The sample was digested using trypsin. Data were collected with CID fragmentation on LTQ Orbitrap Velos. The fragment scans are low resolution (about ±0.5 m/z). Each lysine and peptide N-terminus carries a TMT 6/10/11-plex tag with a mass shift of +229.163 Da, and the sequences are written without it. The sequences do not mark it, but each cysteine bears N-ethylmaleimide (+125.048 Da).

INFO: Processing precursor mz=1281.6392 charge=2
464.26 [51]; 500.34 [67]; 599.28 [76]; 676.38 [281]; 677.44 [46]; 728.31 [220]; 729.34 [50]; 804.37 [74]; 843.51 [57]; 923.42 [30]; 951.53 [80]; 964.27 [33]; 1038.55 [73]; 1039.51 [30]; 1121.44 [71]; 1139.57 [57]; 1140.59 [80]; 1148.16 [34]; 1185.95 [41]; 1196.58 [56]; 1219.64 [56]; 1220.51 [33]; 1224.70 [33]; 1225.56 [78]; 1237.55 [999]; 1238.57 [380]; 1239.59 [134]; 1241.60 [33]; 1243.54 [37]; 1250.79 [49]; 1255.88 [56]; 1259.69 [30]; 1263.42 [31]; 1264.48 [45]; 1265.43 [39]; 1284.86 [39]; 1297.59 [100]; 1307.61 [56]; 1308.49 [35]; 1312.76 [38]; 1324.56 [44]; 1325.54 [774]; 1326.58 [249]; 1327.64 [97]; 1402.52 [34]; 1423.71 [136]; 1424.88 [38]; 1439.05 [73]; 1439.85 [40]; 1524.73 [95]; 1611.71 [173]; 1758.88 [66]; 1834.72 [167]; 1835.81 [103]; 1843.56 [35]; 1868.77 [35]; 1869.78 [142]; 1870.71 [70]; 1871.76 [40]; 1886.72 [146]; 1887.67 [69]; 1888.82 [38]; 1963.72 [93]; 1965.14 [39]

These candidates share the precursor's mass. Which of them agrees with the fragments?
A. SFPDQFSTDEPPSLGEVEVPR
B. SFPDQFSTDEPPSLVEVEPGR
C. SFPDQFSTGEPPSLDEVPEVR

Choice C, SFPDQFSTGEPPSLDEVPEVR. In terms of matched b and y ions, the counts are 17 for A, 12 for B and 21 for C.

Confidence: near certain, 99%
Annotated peaks: 464.26 b2; 500.34 y4; 599.28 y5; 676.38 b4; 677.44 b4 isotope; 728.31 y6; 729.34 y6 isotope; 804.37 b5; 843.51 y7; 923.42 a6; 951.53 b6; 1038.55 b7; 1039.51 b7 isotope; 1121.44 b8-H2O; 1139.57 b8; 1140.59 y10; 1196.58 b9; 1219.64 y11-H2O; 1237.55 y11; 1238.57 y11 isotope; 1297.59 a10; 1307.61 b10-H2O; 1325.54 b10; 1326.58 b10 isotope; 1423.71 y13; 1424.88 y13 isotope; 1524.73 y14; 1611.71 y15; 1758.88 y16; 1834.72 b15; 1835.81 b15 isotope; 1868.77 y17-H2O; 1869.78 y17-NH3; 1870.71 y17-NH3 isotope; 1886.72 y17; 1887.67 y17 isotope; 1963.72 b16